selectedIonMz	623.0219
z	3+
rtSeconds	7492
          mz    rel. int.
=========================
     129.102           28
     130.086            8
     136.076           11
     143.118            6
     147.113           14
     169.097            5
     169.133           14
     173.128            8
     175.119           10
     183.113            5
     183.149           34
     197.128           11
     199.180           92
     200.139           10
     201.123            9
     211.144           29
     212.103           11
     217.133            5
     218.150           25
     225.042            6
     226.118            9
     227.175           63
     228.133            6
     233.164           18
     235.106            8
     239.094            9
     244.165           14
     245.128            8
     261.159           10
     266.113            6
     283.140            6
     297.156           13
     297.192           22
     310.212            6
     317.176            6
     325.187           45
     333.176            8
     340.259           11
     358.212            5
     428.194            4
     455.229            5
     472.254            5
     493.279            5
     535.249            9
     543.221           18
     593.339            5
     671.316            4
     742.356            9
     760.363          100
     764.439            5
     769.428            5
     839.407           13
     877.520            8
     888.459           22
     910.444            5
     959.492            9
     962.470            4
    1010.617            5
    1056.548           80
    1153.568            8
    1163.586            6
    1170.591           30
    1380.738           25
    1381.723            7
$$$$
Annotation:
129.102 → y1-18
130.086 → y1-17
147.113 → y1
169.097 → int(PA)
183.149 → int(PL-28)
199.180 → a2
200.139 → y2-18
201.123 → y2-17
211.144 → int(PL)
212.103 → int(NP)
217.133 → int(FP-28)
218.150 → y2
226.118 → int(PQ)
227.175 → b2
228.133 → int(LN)
233.164 → int(LF-28)
245.128 → int(FP)
261.159 → int(LF)
283.140 → int(NPA)
297.156 → int(PQA)
297.192 → int(PAK)
325.187 → int(PLN)
333.176 → y3
340.259 → b3
358.212 → int(LFP)
428.194 → int(PQAM)
472.254 → int(FPLN)
493.279 → int(PLNPA)
535.249 → y5
543.221 → int(PQAMD)
593.339 → int(PAKPQA)
742.356 → y7-18
760.363 → y7
888.459 → y8
959.492 → y9
1056.548 → y10
1153.568 → y11-17
1170.591 → y11
1380.738 → y13
Peptide call: LILFPLNPAKPQAMDAK
Confidence in the match: almost certain, 99%
Mods: none
Chemical formula: C87H143N21O22S
Calculated monoisotopic mass: 1866.0437 Da
Share of listed intensity explained: 81%
Backbone bonds with an ion: 12 of 16
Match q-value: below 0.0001

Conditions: Sample from Schistosoma mansoni. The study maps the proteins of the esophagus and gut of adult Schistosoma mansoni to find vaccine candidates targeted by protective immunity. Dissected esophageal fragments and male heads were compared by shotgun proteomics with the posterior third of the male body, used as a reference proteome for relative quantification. Conditions of this sample: material: male head; time: adult, 45 days after mouse infection; sex: male. Cleaved with trypsin.